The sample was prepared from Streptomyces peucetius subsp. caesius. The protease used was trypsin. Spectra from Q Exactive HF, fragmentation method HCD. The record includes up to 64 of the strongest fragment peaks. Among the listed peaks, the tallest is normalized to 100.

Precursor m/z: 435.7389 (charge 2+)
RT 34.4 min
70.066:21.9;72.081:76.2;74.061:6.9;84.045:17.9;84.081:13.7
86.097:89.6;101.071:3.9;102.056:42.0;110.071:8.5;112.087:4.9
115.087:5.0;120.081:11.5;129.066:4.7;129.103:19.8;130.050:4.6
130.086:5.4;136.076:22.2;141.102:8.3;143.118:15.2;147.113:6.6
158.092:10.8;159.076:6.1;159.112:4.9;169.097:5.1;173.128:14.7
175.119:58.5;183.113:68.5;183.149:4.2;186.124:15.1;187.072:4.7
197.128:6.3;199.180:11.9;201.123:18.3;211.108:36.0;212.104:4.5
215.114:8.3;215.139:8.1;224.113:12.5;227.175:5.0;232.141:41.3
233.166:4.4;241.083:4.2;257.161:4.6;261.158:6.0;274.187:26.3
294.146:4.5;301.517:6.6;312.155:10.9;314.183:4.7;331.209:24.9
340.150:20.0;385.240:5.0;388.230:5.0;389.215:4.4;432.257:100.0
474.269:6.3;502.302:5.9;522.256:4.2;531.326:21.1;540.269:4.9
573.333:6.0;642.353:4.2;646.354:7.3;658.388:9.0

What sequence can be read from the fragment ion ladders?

With m/z 435.7389 and charge 2+, the precursor has a neutral mass of 869.463 Da.

Beginning at water plus a proton (19.018), read the y ions from the C-terminus:
y1 175.119: +156.101 = R
y2 232.141: +57.022 = G
y3 331.209: +99.068 = V
y4 432.257: +101.048 = T
y5 531.326: +99.069 = V
The whole peptide (MH+) lies 339.14 above the last y ion, matching unidentified residues

b ions read from the N-terminal end; the starting point is a proton (1.007):
b? 211.108: +210.101 = unidentified residues
b? 340.150: +129.042 = E
b? 540.269: +200.119 = a gap consistent with L/I + S, or T + V
Subtracting water and the last b ion from MH+: 312.19 = a gap consistent with R + R

Partial sequence: [gap 210.101]EVTVGR.

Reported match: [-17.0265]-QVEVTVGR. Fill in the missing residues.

Gap 210.101 -> [-17.0265]-QV (210.100)
The peptide's calculated mass is 869.461 Da.

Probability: 99%
Labelled peaks:
mz,ion
175.119,y1
232.141,y2
331.209,y3
432.257,y4
531.326,y5
211.108,b2
340.150,b3
540.269,b5
158.092,y1-NH3
215.114,y2-NH3
314.183,y3-NH3
257.161,y5-H2O 2+
642.353,y6-H2O
522.256,b5-H2O
84.045,a1
183.113,a2
312.155,a3
173.128,int. VT-CO
201.123,int. VT
72.081,imm(V)
74.061,imm(T)
101.071,imm(Q)
102.056,imm(E)
112.087,imm(R-NH3)